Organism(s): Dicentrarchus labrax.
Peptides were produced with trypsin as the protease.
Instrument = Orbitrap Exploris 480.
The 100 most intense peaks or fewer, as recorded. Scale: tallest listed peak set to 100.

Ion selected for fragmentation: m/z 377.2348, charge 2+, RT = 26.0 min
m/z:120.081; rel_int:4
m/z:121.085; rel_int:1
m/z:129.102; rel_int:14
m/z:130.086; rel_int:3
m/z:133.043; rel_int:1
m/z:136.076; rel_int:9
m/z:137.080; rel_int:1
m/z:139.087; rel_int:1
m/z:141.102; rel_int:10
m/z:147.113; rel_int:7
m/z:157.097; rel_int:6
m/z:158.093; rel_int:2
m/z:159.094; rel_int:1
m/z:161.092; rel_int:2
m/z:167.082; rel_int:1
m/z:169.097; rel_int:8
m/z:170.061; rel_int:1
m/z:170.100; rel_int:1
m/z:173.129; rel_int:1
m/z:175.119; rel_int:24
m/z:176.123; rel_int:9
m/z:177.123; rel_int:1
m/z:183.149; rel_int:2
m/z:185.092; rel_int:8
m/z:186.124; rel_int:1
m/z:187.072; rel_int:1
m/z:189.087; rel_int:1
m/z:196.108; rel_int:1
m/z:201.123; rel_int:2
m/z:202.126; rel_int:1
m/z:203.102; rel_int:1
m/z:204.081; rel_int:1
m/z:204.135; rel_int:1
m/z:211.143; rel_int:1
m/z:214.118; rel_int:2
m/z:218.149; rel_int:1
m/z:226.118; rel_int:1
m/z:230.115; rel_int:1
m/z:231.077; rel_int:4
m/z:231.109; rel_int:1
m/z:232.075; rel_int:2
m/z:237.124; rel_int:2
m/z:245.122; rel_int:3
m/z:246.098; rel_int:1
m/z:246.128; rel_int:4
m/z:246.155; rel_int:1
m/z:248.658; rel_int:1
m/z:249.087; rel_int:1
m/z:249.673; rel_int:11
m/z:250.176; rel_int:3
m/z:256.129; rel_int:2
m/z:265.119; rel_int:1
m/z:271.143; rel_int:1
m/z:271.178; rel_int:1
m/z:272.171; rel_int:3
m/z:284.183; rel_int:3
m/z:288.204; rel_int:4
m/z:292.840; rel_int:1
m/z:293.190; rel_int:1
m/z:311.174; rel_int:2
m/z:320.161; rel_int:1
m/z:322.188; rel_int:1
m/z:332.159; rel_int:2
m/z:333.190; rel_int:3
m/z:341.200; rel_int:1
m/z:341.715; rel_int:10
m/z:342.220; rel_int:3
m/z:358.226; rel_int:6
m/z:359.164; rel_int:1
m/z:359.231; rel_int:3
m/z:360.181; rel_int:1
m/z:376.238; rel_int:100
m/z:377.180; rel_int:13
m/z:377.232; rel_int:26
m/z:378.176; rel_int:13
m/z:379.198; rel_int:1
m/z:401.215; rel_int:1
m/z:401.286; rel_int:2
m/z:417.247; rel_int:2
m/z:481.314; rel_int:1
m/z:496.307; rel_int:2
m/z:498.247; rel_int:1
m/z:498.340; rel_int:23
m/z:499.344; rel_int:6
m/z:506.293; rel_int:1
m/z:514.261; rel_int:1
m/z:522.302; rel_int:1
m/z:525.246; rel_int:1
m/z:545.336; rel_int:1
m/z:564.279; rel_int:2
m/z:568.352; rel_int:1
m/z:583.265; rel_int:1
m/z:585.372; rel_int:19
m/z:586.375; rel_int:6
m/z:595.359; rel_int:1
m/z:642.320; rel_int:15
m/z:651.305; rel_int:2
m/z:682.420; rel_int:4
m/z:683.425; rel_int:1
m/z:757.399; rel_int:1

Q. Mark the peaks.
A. 175.12 y1 +R; 288.20 y2 +I; 401.29 y3 +I; 498.34 y4 +P; 249.67 y4^2; 585.37 y5 +S; 293.19 y5^2; 682.42 y6 +P; 341.72 y6^2; 169.10 b2 +AP; 256.13 b3 +S; 158.09 y1-NH3; 271.18 y2-NH3; 481.31 y4-NH3; 284.18 y5-H2O^2; 141.10 a2; 377.23 precursor^2; 157.10 internal PS-CO; 167.08 internal PS-H2O; 183.15 internal PI-CO; 185.09 internal PS; 211.14 internal PI; 170.10 b2 iso1; 250.18 y4^2 iso1; 342.22 y6^2 iso1; 499.34 y4 iso1; 586.38 y5 iso1; 683.43 y6 iso1

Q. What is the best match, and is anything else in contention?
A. APSPIIR
Est. probability: 99%